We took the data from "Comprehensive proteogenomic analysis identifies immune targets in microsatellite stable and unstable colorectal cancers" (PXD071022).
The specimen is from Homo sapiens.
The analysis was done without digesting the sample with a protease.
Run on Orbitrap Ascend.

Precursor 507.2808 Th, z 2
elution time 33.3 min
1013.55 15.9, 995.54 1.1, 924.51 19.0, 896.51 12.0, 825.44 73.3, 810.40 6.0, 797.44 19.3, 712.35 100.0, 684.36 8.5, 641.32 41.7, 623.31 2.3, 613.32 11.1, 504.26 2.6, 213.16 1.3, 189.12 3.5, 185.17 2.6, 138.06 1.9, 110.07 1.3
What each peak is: {"imm H": 110.07, "internal LV-CO": 185.17, "y2": 189.12, "internal LV": 213.16, "b4": 504.26, "a5": 613.32, "b5-H2O": 623.31, "b5": 641.32, "a6": 684.36, "b6": 712.35, "a7": 797.44, "b7": 825.44, "a8": 896.51, "b8": 924.51, "p": 1013.55}
Assignment: RPYSHALVA
ID confidence: almost certain, 99%
Competing matches: none found
Elemental formula: C46H72N14O12; Backbone bonds with an ion: 5 of 8; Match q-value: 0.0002; From protein: Large ribosomal subunit protein eL27 (RPL27, P61353); Residues: 36-44; Protein's organism: Homo sapiens